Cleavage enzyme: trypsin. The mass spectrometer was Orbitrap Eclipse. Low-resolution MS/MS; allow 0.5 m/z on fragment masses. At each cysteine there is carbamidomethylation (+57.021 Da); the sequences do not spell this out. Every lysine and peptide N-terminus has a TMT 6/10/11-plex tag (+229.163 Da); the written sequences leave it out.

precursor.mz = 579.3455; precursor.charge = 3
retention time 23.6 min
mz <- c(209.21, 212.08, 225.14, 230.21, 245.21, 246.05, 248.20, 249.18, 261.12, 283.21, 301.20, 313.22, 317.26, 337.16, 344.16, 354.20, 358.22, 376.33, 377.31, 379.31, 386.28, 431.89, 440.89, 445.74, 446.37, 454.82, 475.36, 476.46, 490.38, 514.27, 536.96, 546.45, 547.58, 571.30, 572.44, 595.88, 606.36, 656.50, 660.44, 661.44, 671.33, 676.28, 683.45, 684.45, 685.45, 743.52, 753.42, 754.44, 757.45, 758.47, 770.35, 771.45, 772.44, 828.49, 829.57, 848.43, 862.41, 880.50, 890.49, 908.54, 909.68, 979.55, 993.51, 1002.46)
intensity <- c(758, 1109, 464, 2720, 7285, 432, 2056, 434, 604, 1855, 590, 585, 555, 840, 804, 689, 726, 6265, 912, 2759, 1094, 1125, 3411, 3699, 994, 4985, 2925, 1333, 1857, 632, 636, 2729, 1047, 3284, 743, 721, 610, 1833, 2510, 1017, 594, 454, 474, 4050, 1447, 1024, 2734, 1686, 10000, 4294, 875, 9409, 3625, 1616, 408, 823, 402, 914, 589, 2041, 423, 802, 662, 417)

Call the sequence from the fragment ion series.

Taking the precursor at m/z 579.3455 with its charge of 3+, we get a neutral mass of 1735.015 Da.

We read the y series from the C-terminus, starting from water plus a proton (19.018):
y1 376.33: +357.31 = K(+229.16)
y2 475.36: +99.03 = V
y3 546.45: +71.09 = A
y4 660.44: +113.99 = N
y5 757.45: +97.01 = P
y6 828.49: +71.04 = A
The last y ion falls 907.53 short of MH+, which corresponds to a gap that this step does not resolve

Here is the b series, read from the N-terminus and starting from a proton (1.007):
b1 344.16: +343.15 = N with the terminal +229.16
b3 514.27: +170.11 = a gap (could be A + V, or G + L/I, in either order)
b4 571.30: +57.03 = G
b5 684.45: +113.15 = L/I
b6 771.45: +87.00 = S
b7 908.54: +137.09 = H
b8 979.55: +71.01 = A

The steps fix N<170.11>GLSHAPNAVK, where a mass stands for residues that they leave open. Read L as L or I.

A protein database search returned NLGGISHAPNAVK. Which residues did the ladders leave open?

The gap of 170.11 is LG, calculated 170.106.
Whole peptide: calculated 1735.015 Da, measured 1735.015.

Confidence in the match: 0.99
Marked peaks:
  344.16 b1
  358.22 y1-18
  376.33 y1
  377.31 y1 iso1
  379.31 y5^2
  386.28 b6^2
  445.74 b7-18^2
  454.82 b7^2
  475.36 y2
  490.38 b8^2
  514.27 b3
  546.45 y3
  547.58 y3 iso1
  571.30 b4
  572.44 b4 iso1
  595.88 b10^2
  660.44 y4
  661.44 y4 iso1
  684.45 b5
  685.45 b5 iso1
  753.42 b6-18
  754.44 b6-18 iso1
  757.45 y5
  758.47 y5 iso1
  771.45 b6
  772.44 b6 iso1
  828.49 y6
  829.57 y6 iso1
  890.49 b7-18
  908.54 b7
  909.68 b7 iso1
  979.55 b8